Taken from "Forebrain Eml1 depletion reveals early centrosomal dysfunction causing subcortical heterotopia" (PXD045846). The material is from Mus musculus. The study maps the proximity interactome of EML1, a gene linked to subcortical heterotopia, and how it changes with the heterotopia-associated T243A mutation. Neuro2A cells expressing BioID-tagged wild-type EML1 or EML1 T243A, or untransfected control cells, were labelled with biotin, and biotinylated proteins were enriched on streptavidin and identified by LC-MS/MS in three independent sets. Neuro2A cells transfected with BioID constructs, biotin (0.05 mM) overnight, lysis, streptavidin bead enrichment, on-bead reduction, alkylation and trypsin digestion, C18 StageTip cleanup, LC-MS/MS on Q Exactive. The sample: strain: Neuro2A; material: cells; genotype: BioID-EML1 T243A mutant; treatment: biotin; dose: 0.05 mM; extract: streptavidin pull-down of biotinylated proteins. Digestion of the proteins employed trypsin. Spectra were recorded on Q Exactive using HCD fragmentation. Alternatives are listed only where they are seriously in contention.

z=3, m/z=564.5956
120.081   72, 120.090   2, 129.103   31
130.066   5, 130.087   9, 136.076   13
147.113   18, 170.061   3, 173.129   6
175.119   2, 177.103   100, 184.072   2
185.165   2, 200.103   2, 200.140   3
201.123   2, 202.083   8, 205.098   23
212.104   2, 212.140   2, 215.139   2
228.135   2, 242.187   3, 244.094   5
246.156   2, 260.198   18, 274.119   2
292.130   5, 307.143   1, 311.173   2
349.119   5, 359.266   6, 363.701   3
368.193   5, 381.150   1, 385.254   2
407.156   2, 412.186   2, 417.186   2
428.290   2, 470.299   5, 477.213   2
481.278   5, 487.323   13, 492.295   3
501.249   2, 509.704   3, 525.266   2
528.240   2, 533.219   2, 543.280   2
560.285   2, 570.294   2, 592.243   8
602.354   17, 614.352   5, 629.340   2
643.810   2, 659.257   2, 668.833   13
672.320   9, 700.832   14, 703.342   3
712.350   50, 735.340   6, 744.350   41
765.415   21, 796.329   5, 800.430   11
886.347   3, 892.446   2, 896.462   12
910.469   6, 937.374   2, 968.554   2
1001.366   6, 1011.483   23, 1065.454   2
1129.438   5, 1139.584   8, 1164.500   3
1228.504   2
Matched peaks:
y1 +K: 147.11
y2 +L: 260.20
y3 +V: 359.27
y4 +Q: 487.32
y5 +D: 602.35
y6 +Y: 765.42
y7 +M: 896.46
y8 +D: 1011.48
y9 +K: 1139.58
y9 2+: 570.29
y10 2+ +M(+15.99): 643.81
y11 2+ +G: 672.32
y12 2+ +G: 700.83
y13 2+ +S: 744.35
b2 +GF: 205.10
b3 +S: 292.13
b8: 796.33
y1-H2O: 129.10
y1-NH3: 130.09
y2-H2O: 242.19
y4-NH3: 470.30
y12-CH4SO 2+: 668.83
y13-CH4SO 2+: 712.35
y13-H2O 2+: 735.34
b3-H2O: 274.12
a2: 177.10
internal SGG-H2O: 184.07
internal QV-CO: 200.14
internal SGG: 202.08
internal QV: 228.14
internal DQ: 244.09
internal SGGM(+15.99): 349.12
internal YDQ: 407.16
Imm-F: 120.08
Imm-Y: 136.08
Best hit: GFSGGM(+15.99)KDMYDQVLK
Match confidence: 99%
Molecular formula: C73H114N18O24S2; Mass error: -2.7 ppm; Share of listed intensity explained: 80%; Bonds covered: 13 of 14; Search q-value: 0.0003; Neutral mass: 1690.765 Da